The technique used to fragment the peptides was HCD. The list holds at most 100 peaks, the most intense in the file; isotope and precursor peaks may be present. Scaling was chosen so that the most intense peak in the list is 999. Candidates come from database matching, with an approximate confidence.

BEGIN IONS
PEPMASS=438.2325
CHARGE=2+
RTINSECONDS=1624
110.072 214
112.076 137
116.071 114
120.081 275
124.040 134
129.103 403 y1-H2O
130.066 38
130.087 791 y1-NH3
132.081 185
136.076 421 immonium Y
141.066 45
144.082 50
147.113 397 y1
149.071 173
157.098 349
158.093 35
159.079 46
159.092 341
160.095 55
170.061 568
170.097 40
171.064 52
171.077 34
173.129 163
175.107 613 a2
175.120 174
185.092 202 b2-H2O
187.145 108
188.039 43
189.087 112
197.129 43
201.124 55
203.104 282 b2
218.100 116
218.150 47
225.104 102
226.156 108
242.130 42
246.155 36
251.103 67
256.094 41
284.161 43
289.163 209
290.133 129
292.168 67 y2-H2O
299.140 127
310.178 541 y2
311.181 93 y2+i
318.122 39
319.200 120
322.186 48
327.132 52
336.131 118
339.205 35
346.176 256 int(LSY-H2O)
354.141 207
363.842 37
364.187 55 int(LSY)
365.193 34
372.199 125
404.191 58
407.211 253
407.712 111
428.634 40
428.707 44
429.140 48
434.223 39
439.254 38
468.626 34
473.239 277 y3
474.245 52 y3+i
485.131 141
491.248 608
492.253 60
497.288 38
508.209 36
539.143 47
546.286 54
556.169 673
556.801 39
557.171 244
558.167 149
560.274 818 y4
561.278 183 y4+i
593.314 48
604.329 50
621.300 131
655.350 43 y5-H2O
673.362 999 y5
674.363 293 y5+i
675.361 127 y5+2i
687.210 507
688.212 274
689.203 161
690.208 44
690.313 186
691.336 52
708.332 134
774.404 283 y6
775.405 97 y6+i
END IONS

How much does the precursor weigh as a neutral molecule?
The expression (m/z − 1.00728) × 2 evaluates to 874.450 Da.

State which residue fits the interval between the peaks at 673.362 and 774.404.
The match is threonine (T): gap 101.042, residue mass 101.048.

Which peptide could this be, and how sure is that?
{"TTLSYYK": "very high, 99%"}

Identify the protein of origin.
Fermitin family homolog 3 (FERMT3, Q86UX7), residues 383 to 389.

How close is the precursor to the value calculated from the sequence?
The expected m/z is 438.2291, making the error +7.8 ppm.

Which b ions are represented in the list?
b2.

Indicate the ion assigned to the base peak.
The ion y5 gives the peak at m/z 673.362; it corresponds to the last 5 residues (LSYYK), charge 1+.